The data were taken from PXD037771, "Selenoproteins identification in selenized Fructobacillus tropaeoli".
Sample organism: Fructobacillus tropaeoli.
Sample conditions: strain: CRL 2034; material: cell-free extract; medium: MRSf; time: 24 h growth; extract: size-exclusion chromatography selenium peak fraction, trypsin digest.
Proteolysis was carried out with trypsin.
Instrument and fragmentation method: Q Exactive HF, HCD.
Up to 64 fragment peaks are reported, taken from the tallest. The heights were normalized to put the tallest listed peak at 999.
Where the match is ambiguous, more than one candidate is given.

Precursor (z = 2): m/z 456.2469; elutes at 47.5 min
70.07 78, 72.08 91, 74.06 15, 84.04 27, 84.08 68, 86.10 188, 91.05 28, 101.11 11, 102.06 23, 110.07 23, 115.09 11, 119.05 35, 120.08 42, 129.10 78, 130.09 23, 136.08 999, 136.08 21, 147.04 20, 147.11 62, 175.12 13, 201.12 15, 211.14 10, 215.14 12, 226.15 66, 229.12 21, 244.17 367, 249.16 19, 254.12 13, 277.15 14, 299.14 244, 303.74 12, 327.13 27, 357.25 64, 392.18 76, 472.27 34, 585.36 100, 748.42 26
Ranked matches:
  YYLDLPK (confidence 99%)
Mods: none
Precursor error: -0.8 ppm
Protein: Uracil-DNA glycosylase (Udg4) (R53137_KAKDMLNK_00107, A0ABM9MLZ1)
Species: Fructobacillus tropaeoli
Observed mass: 910.479 Da
Stretches of unproven order: none
Ion assignments: immonium P at 70.07; immonium K-NH3 at 84.08; immonium L/I at 86.10; immonium K at 101.11; y1-H2O at 129.10; y1-NH3 at 130.09; immonium Y at 136.08; y1 at 147.11; internal-LD-CO at 201.12; internal-LP at 211.14; y2-H2O at 226.15; internal-LD at 229.12; y2 at 244.17; internal-YL-CO at 249.16; internal-YL at 277.15; a2 at 299.14; b2 at 327.13; y3 at 357.25; internal-YLD at 392.18; y4 at 472.27; y5 at 585.36; y6 at 748.42